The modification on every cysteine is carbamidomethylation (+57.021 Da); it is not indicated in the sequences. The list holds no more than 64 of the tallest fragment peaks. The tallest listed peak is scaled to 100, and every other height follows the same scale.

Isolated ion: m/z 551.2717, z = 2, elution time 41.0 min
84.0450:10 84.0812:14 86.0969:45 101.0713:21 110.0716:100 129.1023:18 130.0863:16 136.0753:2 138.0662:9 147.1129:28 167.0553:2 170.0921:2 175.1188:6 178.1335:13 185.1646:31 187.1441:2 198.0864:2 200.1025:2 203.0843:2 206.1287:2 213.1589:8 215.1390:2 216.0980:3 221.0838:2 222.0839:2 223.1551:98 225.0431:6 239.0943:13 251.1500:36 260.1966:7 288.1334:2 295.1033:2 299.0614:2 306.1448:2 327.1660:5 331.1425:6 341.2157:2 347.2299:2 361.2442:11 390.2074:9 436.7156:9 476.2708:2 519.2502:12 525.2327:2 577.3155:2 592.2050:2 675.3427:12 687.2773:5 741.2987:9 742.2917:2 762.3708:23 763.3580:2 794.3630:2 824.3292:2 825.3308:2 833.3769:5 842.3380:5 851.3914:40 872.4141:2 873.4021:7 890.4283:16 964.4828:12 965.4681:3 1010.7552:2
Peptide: HIGGCTDTLK (0.99)
Modified residues: only the fixed ones
Formula: C45H76N14O16S
Theoretical neutral mass: 1100.5284 Da
Bonds covered: 8 of 9
Neutral mass: 1100.529 Da
Order not fixed by the main ion series: G4-C5
Interpreted peaks:
y1: 147.1129
y2: 260.1966
y3: 361.2442
y4: 476.2708
y5: 577.3155
y7: 794.3630
y8: 851.3914
y9: 964.4828
b2: 251.1500
b7: 741.2987
b8: 842.3380
y1-H2O: 129.1023
y1-NH3: 130.0863
y8-H2O: 833.3769
b8-H2O: 824.3292
a2: 223.1551
int TL-CO: 187.1441
int TL: 215.1390
Imm-K-NH3: 84.0812
Imm-L/I: 86.0969
Imm-H: 110.0716
b8-H2O isotope: 825.3308

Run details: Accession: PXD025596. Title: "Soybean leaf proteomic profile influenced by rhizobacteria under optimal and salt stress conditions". Species sampled: Glycine max. The sample: material: leaf; setting: growth chamber, vermiculite; time: 28 days after planting. The protease used was trypsin. Data were collected on Q Exactive HF.